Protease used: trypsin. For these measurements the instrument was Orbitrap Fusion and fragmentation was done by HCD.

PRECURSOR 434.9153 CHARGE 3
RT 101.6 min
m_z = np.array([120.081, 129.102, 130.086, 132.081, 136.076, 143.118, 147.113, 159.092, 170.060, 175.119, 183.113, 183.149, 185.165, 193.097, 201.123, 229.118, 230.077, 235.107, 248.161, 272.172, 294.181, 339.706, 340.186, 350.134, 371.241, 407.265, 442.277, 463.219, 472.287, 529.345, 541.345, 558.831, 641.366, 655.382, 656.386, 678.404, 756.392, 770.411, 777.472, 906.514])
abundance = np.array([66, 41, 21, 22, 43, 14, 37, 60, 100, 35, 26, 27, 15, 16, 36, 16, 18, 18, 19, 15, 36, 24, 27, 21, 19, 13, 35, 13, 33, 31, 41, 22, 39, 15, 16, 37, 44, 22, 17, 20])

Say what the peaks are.
mz,ion
159.092,Imm-W
541.345,y5
678.404,y6
442.277,y4
175.119,y1
340.186,internal-PLE
339.706,y6++
558.831,y10++
906.514,y8
371.241,y3
777.472,y7

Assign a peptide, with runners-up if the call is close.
{"WPLEVHVAPVR": 0.99}

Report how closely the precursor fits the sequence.
-0.3 ppm, based on a calculated m/z of 434.9154.

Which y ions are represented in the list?
y1, y3, y4, y5, y6, y7, y8 and y10.

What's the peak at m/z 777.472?
m/z 777.472 is labelled y7, which refers to the last 7 residues (VHVAPVR), charge 1+.

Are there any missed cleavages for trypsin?
Zero.